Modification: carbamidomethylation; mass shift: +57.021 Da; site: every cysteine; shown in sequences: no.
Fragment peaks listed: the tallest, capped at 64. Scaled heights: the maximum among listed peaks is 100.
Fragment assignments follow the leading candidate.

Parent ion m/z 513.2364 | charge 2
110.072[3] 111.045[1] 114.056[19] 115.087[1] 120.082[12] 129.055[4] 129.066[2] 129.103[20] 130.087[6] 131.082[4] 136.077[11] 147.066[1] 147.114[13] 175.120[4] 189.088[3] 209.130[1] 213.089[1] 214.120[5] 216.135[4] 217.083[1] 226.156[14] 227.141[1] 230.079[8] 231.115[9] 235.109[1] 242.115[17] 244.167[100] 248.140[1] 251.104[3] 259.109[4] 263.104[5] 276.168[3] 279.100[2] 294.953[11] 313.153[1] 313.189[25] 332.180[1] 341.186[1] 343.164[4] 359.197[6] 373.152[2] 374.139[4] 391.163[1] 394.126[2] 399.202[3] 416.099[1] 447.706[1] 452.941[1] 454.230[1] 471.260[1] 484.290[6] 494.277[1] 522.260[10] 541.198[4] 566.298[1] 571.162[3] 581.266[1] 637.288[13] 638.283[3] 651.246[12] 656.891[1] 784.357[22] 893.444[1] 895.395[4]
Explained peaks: b1 114.056, imm F 120.082, y1-H2O 129.103, y1-NH3 130.087, imm Y 136.077, y1 147.114, internal DP 213.089, a2 214.120, y2-H2O 226.156, y2-NH3 227.141, internal FD-CO 235.109, b2 242.115, y2 244.167, internal DY-CO 251.104, internal FD 263.104, internal DY 279.100, y3-H2O 341.186, y3 359.197, internal QFD 391.163, internal DYD 394.126, y7-H2O^2 447.706, y4 522.260, internal FDYD 541.198, y5 637.288, y6 784.357, y7-NH3 895.395
Candidate: [+42.0106]-AQFDYDPK (high)
Formula: C47H64N10O16; Calculated mass: 1024.4502 Da; Error: +7.9 ppm; Share of listed intensity explained: 67%; Observed mass: 1024.458 Da; Order taken from the database: none

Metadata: The analysed material came from Homo sapiens. Digest: trypsin. Precursor fragmentation: HCD.